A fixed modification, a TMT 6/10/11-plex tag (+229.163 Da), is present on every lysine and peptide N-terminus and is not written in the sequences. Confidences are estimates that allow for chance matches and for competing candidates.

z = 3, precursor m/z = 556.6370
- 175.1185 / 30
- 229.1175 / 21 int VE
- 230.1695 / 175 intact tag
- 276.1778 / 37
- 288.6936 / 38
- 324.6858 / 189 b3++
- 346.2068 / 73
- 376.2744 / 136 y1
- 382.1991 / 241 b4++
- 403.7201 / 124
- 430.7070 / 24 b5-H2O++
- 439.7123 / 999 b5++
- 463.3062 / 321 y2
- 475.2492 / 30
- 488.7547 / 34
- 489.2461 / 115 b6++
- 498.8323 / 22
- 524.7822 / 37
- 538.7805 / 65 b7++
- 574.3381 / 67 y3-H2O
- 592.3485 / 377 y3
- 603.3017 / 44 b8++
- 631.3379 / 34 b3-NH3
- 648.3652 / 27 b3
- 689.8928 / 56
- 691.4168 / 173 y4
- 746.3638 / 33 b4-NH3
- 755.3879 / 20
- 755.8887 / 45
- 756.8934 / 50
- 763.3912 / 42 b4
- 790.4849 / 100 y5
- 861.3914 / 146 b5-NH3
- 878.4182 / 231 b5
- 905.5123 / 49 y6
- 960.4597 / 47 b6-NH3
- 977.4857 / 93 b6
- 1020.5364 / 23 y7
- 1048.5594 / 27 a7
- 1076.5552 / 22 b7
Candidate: RFDDDVVESK (confident)
Modified residues: only the fixed ones
Molecular formula: C67[13C]8H120N16[15N]2O24
Calculated monoisotopic mass: 1666.8932 Da
Precursor mass error: -2.4 ppm
Intensity explained: 87%
Bond coverage: 7 of 9
Stretches of unproven order: R1-D3

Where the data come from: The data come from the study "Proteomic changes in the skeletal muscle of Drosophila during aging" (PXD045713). Material from Drosophila melanogaster was analysed. Recorded for this sample: run type: fraction series; strain: w1118; material: thorax (skeletal muscle), male; mixed conditions: age 1 week and 8 weeks; fraction: 5. Proteins were cut into peptides with trypsin. Tandem mass spectra were obtained on Orbitrap Fusion by means of HCD fragmentation.